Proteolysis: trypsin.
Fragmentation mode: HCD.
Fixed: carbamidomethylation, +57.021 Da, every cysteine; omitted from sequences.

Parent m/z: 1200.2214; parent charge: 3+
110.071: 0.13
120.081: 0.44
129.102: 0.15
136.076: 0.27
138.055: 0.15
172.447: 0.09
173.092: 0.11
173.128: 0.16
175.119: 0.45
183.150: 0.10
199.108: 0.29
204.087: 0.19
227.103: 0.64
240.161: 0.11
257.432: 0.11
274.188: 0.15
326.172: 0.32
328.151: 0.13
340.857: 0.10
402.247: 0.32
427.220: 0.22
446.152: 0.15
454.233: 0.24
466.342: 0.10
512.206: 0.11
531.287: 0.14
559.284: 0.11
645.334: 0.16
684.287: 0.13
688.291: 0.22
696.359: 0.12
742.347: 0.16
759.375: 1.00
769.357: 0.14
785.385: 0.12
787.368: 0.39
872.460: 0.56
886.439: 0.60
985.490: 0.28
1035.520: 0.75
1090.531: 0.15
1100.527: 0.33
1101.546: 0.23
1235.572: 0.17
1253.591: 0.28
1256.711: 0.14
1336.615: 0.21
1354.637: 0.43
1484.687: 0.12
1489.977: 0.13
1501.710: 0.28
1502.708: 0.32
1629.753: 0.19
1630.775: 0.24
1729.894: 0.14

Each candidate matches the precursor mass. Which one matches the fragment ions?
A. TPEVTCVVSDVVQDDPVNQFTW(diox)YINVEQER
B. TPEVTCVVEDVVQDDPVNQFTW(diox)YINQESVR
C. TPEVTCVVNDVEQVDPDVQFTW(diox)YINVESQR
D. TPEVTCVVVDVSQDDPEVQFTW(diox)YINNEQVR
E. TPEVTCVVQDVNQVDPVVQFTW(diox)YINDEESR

Best fit: D
Series b and y, matched ions: 7 for A, 8 for B, 7 for C, 20 for D and 8 for E.

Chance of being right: 90%
Annotated peaks: immonium F = 120.08 | immonium Y = 136.08 | y1 = 175.12 | b2 = 199.11 | internal PE = 227.10 | y2 = 274.19 | internal PEV = 326.17 | b3 = 328.15 | y3 = 402.25 | b4 = 427.22 | internal SQDD = 446.15 | internal PEVQ = 454.23 | y4 = 531.29 | y5 = 645.33 | b6 = 688.29 | y6-NH3 = 742.35 | y6 = 759.38 | b7-H2O = 769.36 | b7 = 787.37 | y7 = 872.46 | b8 = 886.44 | b9 = 985.49 | y8 = 1035.52 | b10 = 1100.53 | y9-H2O = 1235.57 | y9 = 1253.59 | y10-H2O = 1336.62 | y10 = 1354.64 | y11-NH3 = 1484.69 | y11 = 1501.71 | y11 isotope = 1502.71 | y12 = 1629.75